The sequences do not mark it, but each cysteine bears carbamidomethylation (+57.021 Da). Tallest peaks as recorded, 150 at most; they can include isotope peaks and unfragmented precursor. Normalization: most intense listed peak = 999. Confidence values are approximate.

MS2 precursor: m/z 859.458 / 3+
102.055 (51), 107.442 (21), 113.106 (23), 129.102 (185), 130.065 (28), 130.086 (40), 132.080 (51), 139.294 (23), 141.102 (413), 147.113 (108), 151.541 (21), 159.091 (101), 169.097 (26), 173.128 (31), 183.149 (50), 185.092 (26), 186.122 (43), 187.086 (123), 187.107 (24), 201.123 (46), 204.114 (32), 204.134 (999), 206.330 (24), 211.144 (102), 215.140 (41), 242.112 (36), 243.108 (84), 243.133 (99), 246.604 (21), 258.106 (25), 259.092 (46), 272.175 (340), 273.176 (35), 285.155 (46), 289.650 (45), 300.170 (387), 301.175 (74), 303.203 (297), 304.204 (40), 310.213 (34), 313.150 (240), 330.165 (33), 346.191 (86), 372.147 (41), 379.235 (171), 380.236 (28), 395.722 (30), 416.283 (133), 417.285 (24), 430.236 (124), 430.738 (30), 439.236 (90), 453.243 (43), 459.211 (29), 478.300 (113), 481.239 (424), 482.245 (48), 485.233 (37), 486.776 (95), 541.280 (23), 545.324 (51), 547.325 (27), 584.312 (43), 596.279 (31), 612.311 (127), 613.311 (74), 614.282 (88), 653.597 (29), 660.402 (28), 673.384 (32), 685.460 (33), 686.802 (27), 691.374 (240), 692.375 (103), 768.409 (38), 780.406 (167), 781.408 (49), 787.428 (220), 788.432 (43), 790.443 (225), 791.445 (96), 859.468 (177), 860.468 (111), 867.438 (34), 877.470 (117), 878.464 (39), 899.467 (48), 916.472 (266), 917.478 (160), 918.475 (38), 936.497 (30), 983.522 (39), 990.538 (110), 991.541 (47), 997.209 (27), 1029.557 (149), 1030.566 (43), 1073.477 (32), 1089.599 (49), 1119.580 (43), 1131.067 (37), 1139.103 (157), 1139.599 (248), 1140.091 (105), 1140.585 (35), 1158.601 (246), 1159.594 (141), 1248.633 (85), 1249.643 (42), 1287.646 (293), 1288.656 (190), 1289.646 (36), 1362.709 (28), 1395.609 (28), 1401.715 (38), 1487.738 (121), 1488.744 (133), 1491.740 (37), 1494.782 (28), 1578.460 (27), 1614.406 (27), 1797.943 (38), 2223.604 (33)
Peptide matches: {"LWPSGAPAPLVSIEELENQELVGK": 0.99}
Calculated mass: 2575.3534 Da | Matched intensity: 72% | Bond coverage: 18 of 23 | Protein match: Receptor-interacting serine/threonine-protein kinase 3 (RIPK3, Q9Y572) | Protein positions: 6-29 | Neutral mass: 2575.352 Da
Assignments:
ion	m/z
imm. E	102.055
y1-H2O	129.102
y1-NH3	130.086
internal AP-CO	141.102
y1	147.113
imm. W	159.091
internal AP	169.097
internal SI-CO	173.128
internal PL-CO	183.149
internal PS	185.092
y2-H2O	186.122
y2-NH3	187.107
internal SI	201.123
y2	204.134
internal PL	211.144
internal IE-CO	215.140
internal PSG	242.112
internal NQ	243.108
internal IE	243.133
internal QE	258.106
internal EE	259.092
a2	272.175
a2 isotope	273.176
b2	300.170
b2 isotope	301.175
y3	303.203
y3 isotope	304.204
internal PLV	310.213
internal PSGA	313.150
internal SIE	330.165
internal PAPL	379.235
internal PAPL isotope	380.236
y4	416.283
y4 isotope	417.285
internal SIEE	459.211
internal PAPLV	478.300
internal PSGAPA	481.239
internal PSGAPA isotope	482.245
internal LENQ	485.233
b5	541.280
y5	545.324
b6	612.311
b6 isotope	613.311
y6	673.384
b8	780.406
b8 isotope	781.408
y7	787.428
y7 isotope	788.432
b9	877.470
y8	916.472
y8 isotope	917.478
y8 2nd isotope	918.475
b10	990.538
b10 isotope	991.541
y9	1029.557
y9 isotope	1030.566
b11	1089.599
y22^2+	1139.103
y22^2+ isotope	1139.599
y22^2+ 2nd isotope	1140.091
y22^2+ 3rd isotope	1140.585
y10	1158.601
y11	1287.646
y11 isotope	1288.656
y13	1487.738
y13 isotope	1488.744

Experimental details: Sample organism: Homo sapiens. Sample conditions: fraction: 03. Protein digestion was performed with trypsin. Fragmentation technique: HCD.